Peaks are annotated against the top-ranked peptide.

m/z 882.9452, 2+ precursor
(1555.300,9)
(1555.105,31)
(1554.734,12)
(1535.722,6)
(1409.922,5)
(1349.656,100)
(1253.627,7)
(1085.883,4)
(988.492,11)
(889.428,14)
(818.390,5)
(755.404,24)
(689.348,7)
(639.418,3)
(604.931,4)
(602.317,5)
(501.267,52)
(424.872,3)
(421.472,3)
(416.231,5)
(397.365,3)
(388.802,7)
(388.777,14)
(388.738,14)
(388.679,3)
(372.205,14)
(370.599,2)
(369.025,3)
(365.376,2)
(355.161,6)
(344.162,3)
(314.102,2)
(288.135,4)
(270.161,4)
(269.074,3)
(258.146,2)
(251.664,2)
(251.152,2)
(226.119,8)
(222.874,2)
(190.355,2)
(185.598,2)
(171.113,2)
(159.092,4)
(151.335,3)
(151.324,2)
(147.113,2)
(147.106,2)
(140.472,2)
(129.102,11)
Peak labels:
m/z 147.113: y1
m/z 501.267: y4
m/z 602.317: y5
m/z 689.348: y6
m/z 818.390: y7
m/z 889.428: y8
m/z 988.492: y9
m/z 1349.656: y12
m/z 416.231: b3
m/z 129.102: y1-H2O
m/z 258.146: y2-H2O
m/z 171.113: internal VA
m/z 226.119: internal PQ
m/z 288.135: internal TW
m/z 355.161: internal PQE
m/z 159.092: imm W
Proposed peptide: KTWPTYVAESTPQEK
ID confidence: very strong
Mods: none
Calculated monoisotopic mass: 1763.8730 Da
Precursor mass error: +1.6 ppm
Cleavages seen: 8 of 14
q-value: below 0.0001
Observed mass: 1763.876 Da

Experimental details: Sample conditions: organism: Treponema phagedenis; material: cell pellet. Cleaved with trypsin. Mass spectrometer: Q Exactive.